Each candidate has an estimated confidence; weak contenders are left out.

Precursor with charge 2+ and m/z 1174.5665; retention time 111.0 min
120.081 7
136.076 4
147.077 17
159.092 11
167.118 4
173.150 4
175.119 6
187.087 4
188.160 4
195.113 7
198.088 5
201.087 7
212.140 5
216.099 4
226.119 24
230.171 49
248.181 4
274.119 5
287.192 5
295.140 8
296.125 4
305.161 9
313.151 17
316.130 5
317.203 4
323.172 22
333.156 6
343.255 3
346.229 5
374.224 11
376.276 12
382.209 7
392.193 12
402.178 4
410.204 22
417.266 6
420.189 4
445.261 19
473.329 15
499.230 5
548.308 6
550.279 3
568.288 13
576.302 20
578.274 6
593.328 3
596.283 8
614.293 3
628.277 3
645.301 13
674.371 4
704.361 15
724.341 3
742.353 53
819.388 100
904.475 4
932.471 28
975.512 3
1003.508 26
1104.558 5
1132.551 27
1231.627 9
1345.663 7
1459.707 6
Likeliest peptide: [TMT6plex]-GSAMQDLAEVNNFPPQSWQ (secure, 99%)
Monoisotopic mass: 2347.1106 Da; Taxon: Mus musculus; Precursor neutral mass: 2347.118 Da
Explained peaks: F immonium 120.081, y1 147.077, W immonium 159.092, internal-PP-CO 167.118, internal-PP 195.113, internal-QS-H2O 198.088, internal-AE 201.087, internal-QS 216.099, internal-PQ 226.119, intact tag 230.171, internal-SW 274.119, b1 287.192, internal-PQS-H2O 295.140, internal-PQS 313.151, y2-NH3 316.130, internal-PPQ 323.172, y2 333.156, a2 346.229, b2 374.224, y3-H2O 402.178, internal-PPQS 410.204, a3 417.266, y3 420.189, b3 445.261, internal-PQSW 499.230, a4 548.308, b4 576.302, internal-PPQSW 596.283, y5-NH3 628.277, y5 645.301, b5 704.361, y6-H2O 724.341, y6 742.353, b6 819.388, a7 904.475, b7 932.471, a8 975.512, b8 1003.508, a9 1104.558, b9 1132.551, b10 1231.627, b11 1345.663, b12 1459.707

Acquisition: The analysed material came from Mus musculus. Protease: trypsin. Instrument and fragmentation method: Q Exactive, HCD.